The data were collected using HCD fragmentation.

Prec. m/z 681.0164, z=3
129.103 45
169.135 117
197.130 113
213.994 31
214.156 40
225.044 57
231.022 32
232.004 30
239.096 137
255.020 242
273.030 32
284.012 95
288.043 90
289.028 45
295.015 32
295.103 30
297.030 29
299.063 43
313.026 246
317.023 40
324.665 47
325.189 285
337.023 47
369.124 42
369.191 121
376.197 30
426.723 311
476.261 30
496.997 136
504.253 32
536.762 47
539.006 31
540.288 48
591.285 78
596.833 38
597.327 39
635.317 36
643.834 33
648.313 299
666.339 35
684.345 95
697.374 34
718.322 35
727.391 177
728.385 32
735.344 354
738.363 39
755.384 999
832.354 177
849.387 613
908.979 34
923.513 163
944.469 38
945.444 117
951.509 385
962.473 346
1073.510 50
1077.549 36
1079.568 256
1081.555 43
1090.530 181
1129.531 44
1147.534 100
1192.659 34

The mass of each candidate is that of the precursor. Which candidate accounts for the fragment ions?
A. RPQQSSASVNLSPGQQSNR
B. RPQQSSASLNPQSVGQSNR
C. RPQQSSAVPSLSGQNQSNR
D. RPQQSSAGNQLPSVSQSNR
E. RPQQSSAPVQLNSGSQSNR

Result: E, RPQQSSAPVQLNSGSQSNR. b and y ion matches: 5 for A, 5 for B, 8 for C, 6 for D and 19 for E.

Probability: 0.99
Identified fragments:
m/z 755.384: b7
m/z 849.387: y8
m/z 951.509: b9
m/z 735.344: y7
m/z 962.473: y9
m/z 426.723: b8^2
m/z 648.313: y6
m/z 325.189: internal PVQ
m/z 1079.568: b10
m/z 1090.530: y10
m/z 832.354: y8-17
m/z 727.391: a7
m/z 923.513: a9
m/z 369.191: b7-18^2
m/z 945.444: y9-17
m/z 169.135: internal PV-28
m/z 197.130: internal PV
m/z 684.345: b6
m/z 591.285: y5
m/z 1073.510: y10-17
m/z 540.288: b10^2
m/z 536.762: y10-18^2
m/z 324.665: y6^2
m/z 738.363: b7-17
m/z 944.469: y9-18
m/z 596.833: b11^2
m/z 635.317: y12-17^2
m/z 718.322: y7-17
m/z 666.339: b6-18
m/z 1192.659: b11
m/z 697.374: b13^2
m/z 643.834: y12^2
m/z 504.253: y4
m/z 376.197: y3
m/z 476.261: b9^2